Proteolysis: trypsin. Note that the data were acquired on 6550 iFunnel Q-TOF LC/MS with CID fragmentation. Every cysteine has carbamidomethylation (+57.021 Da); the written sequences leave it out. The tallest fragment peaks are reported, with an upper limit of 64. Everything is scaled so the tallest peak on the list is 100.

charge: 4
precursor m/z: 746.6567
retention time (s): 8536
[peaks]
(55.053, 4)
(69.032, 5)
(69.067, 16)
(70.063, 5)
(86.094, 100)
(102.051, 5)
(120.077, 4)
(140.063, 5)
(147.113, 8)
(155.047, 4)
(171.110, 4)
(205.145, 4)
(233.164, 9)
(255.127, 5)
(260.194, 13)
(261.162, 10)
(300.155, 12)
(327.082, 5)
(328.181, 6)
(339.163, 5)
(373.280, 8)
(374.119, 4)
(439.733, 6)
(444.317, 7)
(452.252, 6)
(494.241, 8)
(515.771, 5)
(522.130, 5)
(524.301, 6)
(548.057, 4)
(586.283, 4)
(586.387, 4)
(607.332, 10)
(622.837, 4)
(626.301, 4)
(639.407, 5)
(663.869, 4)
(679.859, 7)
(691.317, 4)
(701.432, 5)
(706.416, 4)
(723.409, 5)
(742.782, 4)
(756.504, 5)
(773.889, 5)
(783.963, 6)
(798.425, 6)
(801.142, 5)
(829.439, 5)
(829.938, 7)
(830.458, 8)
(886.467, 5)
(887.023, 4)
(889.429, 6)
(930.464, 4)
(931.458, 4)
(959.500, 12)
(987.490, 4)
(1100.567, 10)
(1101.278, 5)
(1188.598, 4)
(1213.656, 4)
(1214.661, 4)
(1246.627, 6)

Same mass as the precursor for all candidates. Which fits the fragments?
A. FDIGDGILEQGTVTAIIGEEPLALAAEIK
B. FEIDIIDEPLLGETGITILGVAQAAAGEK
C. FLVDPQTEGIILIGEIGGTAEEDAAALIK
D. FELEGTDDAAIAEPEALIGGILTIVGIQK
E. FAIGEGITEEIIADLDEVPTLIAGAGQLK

C (FLVDPQTEGIILIGEIGGTAEEDAAALIK). b and y ions that find a matching peak: 2 for A, 1 for B, 17 for C, 1 for D and 2 for E.

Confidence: 99%
Assigned peaks:
y(1)	147.113
y(2)	260.194
y(3)	373.280
y(4)	444.317
y(6)	586.387
y(7)	701.432
y(8)	830.458
y(9)	959.500
y(10)(2+)	515.771
y(12)	1188.598
y(14)(2+)	679.859
y(17)(2+)	829.439
b(2)	261.162
b(8)	930.464
b(9)	987.490
b(10)	1100.567
b(11)	1213.656
a(2)	233.164
int EGI	300.155
int EED	374.119
imm. P	70.063
imm. L/I	86.094
y(17)(2+) isotope	829.938
b(11) isotope	1214.661